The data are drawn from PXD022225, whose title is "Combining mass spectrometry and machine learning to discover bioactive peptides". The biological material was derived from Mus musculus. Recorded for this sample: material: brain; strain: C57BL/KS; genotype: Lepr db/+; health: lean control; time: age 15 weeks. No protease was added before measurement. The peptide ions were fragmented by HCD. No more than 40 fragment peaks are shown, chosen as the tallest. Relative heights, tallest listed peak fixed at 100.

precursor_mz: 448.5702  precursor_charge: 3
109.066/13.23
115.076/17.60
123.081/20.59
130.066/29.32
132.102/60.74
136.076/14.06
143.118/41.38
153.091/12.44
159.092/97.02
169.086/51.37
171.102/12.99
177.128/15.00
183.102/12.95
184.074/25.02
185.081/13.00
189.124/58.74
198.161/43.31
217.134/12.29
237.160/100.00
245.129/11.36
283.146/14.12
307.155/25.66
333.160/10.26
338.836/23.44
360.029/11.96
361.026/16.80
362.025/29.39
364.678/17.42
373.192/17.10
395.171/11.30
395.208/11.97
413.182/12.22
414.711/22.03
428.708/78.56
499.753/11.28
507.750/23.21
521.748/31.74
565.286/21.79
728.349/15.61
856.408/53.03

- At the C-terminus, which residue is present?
  L/I (leucine or isoleucine).

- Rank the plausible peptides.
  RVGHDYQWIGL 99%

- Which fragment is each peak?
  - y1, 132.102
- immonium Y, 136.076
- immonium W, 159.092
- y2, 189.124
- b5 2+, 283.146
- b6 2+, 364.678
- b7 2+, 428.708
- b8 2+, 521.748
- b5, 565.286
- b6, 728.349
- b7, 856.408